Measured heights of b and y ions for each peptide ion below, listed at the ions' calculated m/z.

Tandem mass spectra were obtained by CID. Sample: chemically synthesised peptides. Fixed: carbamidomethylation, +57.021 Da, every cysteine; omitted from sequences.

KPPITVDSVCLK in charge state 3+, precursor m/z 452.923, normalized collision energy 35
(147.113 8) y_1
(218.650 5) b_4²⁺
(226.155 5) b_2
(260.197 11) y_2
(269.173 11) b_5²⁺
(303.668 18) y_5²⁺
(318.708 31) b_6²⁺
(323.208 3) b_3
(361.181 66) y_6²⁺
(376.221 74) b_7²⁺
(410.715 48) y_7²⁺
(419.737 23) b_8²⁺
(420.228 100) y_3
(436.292 36) b_4
(461.239 3) y_8²⁺
(469.271 8) b_9²⁺
(517.781 25) y_9²⁺
(519.296 64) y_4
(537.340 71) b_5
(549.287 8) b_10²⁺
(566.308 10) y_10²⁺
(605.829 8) b_11²⁺
(606.328 72) y_5
(636.408 43) b_6
(721.355 97) y_6
(751.435 10) b_7
(820.423 5) y_7

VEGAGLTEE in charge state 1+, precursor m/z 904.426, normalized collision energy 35
(277.103 2) y_2
(286.140 2) b_3
(357.177 9) b_4
(378.151 11) y_3
(414.198 3) b_5
(491.235 8) y_4
(527.282 49) b_6
(548.256 19) y_5
(619.293 13) y_6
(628.330 26) b_7
(676.315 100) y_7
(757.373 80) b_8
(805.357 7) y_8

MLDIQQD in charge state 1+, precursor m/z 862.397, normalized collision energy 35
(245.132 3) b_2
(262.103 3) y_2
(360.159 39) b_3
(390.162 36) y_3
(473.243 29) b_4
(503.246 8) y_4
(601.301 97) b_5
(618.273 23) y_5
(729.360 100) b_6
(731.357 3) y_6

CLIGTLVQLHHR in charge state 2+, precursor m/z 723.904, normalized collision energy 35
(274.122 21) b_2
(312.178 29) y_2
(387.206 26) b_3
(395.228 6) y_6²⁺
(444.228 15) b_4
(449.237 50) y_3
(451.770 6) y_7²⁺
(502.293 18) y_8²⁺
(530.804 41) y_9²⁺
(545.275 29) b_5
(562.321 53) y_4
(568.318 15) b_10²⁺
(587.346 68) y_10²⁺
(643.888 26) y_11²⁺
(658.359 32) b_6
(690.379 82) y_5
(757.428 15) b_7
(789.448 56) y_6
(885.486 21) b_8
(902.532 59) y_7
(998.570 18) b_9
(1003.580 26) y_8
(1060.601 100) y_9
(1135.629 50) b_10
(1173.685 29) y_10
(1272.688 32) b_11

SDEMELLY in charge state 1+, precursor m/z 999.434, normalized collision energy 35
(463.149 2) b_4
(537.292 3) y_4
(592.192 4) b_5
(705.276 30) b_6
(818.360 100) b_7

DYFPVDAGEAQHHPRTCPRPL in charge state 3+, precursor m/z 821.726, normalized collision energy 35
(279.098 4) b_2
(426.166 2) b_3
(498.774 6) y_8²⁺
(523.219 1) b_4
(567.303 8) y_9²⁺
(635.833 3) y_10²⁺
(699.862 3) y_11²⁺
(735.381 8) y_12²⁺
(782.844 1) b_14²⁺
(799.902 4) y_13²⁺
(828.413 4) y_14²⁺
(863.931 25) y_15²⁺
(865.373 4) b_8
(921.445 22) y_16²⁺
(970.979 9) y_17²⁺
(1019.505 100) y_18²⁺
(1039.960 1) b_18²⁺
(1093.040 9) y_19²⁺
(1467.629 1) b_13

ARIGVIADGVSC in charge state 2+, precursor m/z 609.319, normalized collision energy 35
(179.048 6) y_1
(228.146 2) b_2
(266.081 56) y_2
(341.230 2) b_3
(365.149 2) y_3
(398.251 1) b_4
(422.170 6) y_4
(427.248 3) b_9²⁺
(476.782 3) b_10²⁺
(497.319 25) b_5
(520.298 7) b_11²⁺
(537.197 14) y_5
(573.800 4) y_11²⁺
(681.441 21) b_7
(721.319 16) y_7
(796.468 19) b_8
(820.387 2) y_8
(853.489 9) b_9
(877.408 2) y_9
(952.557 100) b_10
(990.492 5) y_10
(1039.589 31) b_11

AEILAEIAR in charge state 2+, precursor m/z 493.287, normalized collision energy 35
(175.119 8) y_1
(201.087 43) b_2
(244.645 7) y_4²⁺
(246.156 19) y_2
(314.171 48) b_3
(336.706 2) y_6²⁺
(359.240 23) y_3
(393.248 42) y_7²⁺
(427.255 88) b_4
(457.769 15) y_8²⁺
(488.283 41) y_4
(498.292 2) b_5
(559.320 100) y_5
(627.335 15) b_6
(672.404 78) y_6
(740.419 21) b_7
(785.488 72) y_7
(811.456 11) b_8

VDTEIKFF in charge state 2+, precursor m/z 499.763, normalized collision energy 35
(166.086 20) y_1
(215.103 44) b_2
(313.155 33) y_2
(316.150 11) b_3
(342.192 1) y_5²⁺
(392.716 37) y_6²⁺
(417.224 10) b_7²⁺
(441.250 43) y_3
(445.193 17) b_4
(450.229 3) y_7²⁺
(554.334 60) y_4
(558.277 27) b_5
(683.376 21) y_5
(686.372 17) b_6
(784.424 100) y_6
(833.440 35) b_7
(899.451 11) y_7